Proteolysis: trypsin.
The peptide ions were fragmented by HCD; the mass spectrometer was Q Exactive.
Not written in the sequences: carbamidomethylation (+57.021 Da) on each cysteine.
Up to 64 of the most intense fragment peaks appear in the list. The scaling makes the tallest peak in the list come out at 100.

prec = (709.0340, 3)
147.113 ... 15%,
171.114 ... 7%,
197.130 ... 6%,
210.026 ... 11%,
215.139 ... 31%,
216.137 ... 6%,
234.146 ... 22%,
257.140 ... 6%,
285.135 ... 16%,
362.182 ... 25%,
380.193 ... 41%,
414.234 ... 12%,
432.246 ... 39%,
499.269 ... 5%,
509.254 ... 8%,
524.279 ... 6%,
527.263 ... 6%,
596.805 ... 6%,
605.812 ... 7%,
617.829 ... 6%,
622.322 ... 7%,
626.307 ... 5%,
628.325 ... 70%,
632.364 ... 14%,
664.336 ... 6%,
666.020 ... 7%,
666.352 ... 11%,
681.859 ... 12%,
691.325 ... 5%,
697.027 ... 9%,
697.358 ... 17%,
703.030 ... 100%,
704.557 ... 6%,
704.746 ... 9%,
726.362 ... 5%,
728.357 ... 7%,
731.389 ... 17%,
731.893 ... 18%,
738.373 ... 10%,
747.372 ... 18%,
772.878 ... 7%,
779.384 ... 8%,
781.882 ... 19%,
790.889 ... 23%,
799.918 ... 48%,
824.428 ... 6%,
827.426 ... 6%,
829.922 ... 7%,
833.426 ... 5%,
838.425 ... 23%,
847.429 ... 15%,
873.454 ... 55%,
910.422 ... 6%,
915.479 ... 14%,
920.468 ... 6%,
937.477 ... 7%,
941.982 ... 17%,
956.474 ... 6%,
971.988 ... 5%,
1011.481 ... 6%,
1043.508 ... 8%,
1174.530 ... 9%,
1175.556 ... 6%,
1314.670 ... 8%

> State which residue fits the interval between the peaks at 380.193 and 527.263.
The separation is 147.070, consistent with phenylalanine (F) at residue mass 147.068.

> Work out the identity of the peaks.
147.113	y1
234.146	y2
432.246	y4
632.364	y6
915.479	y9
617.829	y11²⁺
681.859	y12²⁺
731.389	y13²⁺
799.918	y14²⁺
873.454	y15²⁺
941.982	y16²⁺
628.325	y16³⁺
666.020	y17³⁺
380.193	b3
527.263	b4
524.279	b8²⁺
605.812	b9²⁺
747.372	b12²⁺
790.889	b13²⁺
847.429	b14²⁺
216.137	y2-H2O
414.234	y4-H2O
362.182	b3-H2O
509.254	b4-H2O
596.805	b9-H2O²⁺
738.373	b12-H2O²⁺
781.882	b13-H2O²⁺
838.425	b14-H2O²⁺
937.477	b16-H2O²⁺
215.139	a2
499.269	a4
703.030	precursor-H2O³⁺
257.140	int HF-CO
285.135	int HF
666.352	y17³⁺+i
731.893	y13²⁺+i

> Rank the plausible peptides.
EIHFHVQRYPADSLPTSK
Probability correct: 99%